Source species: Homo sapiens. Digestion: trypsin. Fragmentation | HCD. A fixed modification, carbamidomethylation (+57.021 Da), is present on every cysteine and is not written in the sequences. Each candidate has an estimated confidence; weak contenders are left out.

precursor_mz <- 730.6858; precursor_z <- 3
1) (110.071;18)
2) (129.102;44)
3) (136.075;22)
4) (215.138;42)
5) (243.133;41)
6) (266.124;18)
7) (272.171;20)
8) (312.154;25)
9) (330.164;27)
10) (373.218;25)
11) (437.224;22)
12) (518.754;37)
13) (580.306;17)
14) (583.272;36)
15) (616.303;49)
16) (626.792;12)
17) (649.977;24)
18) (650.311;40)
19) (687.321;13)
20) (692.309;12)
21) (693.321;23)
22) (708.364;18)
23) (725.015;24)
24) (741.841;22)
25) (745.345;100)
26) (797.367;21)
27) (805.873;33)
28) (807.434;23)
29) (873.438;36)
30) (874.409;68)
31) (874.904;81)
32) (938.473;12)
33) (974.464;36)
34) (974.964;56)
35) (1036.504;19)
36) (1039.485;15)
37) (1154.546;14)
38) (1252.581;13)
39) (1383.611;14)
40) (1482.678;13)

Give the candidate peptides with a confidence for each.
LESIHQVMSEYKENETPR (prob. 99%)

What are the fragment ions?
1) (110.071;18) imm. H
2) (129.102;44) none
3) (136.075;22) imm. Y
4) (215.138;42) a2
5) (243.133;41) b2
6) (266.124;18) internal HQ
7) (272.171;20) y2
8) (312.154;25) b3-H2O
9) (330.164;27) b3
10) (373.218;25) y3
11) (437.224;22) y7++
12) (518.754;37) y8++
13) (580.306;17) b5
14) (583.272;36) y9++
15) (616.303;49) y5
16) (626.792;12) y10++
17) (649.977;24) y16+++
18) (650.311;40) y16+++ 13C
19) (687.321;13) none
20) (692.309;12) y11++
21) (693.321;23) none
22) (708.364;18) b6
23) (725.015;24) parent-NH3+++
24) (741.841;22) y12++
25) (745.345;100) y6
26) (797.367;21) y13-NH3++
27) (805.873;33) y13++
28) (807.434;23) b7
29) (873.438;36) y7
30) (874.409;68) y14++
31) (874.904;81) y14++ 13C
32) (938.473;12) b8
33) (974.464;36) y16++
34) (974.964;56) y16++ 13C
35) (1036.504;19) y8
36) (1039.485;15) none
37) (1154.546;14) b10
38) (1252.581;13) y10
39) (1383.611;14) y11
40) (1482.678;13) y12